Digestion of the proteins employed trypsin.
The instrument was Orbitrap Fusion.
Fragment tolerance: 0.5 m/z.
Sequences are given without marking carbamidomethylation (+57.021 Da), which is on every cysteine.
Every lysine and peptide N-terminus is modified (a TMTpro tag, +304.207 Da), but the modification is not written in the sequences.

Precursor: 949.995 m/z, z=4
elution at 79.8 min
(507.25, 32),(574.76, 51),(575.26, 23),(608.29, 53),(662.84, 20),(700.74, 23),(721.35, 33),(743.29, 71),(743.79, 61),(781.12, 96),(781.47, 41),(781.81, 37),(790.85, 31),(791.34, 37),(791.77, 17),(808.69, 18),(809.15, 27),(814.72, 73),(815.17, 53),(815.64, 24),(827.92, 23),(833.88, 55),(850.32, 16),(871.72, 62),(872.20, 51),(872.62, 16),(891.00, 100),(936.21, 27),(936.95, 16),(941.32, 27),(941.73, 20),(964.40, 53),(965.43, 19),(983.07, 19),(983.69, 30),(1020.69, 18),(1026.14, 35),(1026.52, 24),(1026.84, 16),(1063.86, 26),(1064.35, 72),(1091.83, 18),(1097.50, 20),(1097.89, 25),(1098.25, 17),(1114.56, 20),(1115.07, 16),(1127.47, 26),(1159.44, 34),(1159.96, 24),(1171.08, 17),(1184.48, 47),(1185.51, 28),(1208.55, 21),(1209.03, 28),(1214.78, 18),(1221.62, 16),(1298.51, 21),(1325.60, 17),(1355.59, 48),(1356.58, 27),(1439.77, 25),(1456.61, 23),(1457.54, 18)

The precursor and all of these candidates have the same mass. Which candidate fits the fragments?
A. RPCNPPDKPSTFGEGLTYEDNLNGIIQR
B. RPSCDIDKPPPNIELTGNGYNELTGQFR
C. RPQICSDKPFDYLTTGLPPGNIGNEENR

B = RPSCDIDKPPPNIELTGNGYNELTGQFR. How many b and y ions match? 7 for A, 31 for B and 5 for C.

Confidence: 0.99
Annotated peaks: y4 (507.25), b7^2 (574.76), y5 (608.29), y6 (721.35), b15^3 (781.12), b8^2 (790.85), b16^3 (814.72), b17^3 (833.88), y7 or y15^2 (850.32), b18^3 (871.72), b19^3 (891.00), b11^2 (936.95), y8 (964.40), y8+i (965.43), b22^3 (1026.14), b14^2 (1114.56), y9 (1127.47), b26^3 (1159.44), b15^2 (1171.08), y10 (1184.48), y10+i (1185.51), b27^3 (1208.55), b16^2 (1221.62), y11 (1298.51), y21^2 (1325.60), y12 (1355.59), y12+i (1356.58), y13 (1456.61), y13+i (1457.54)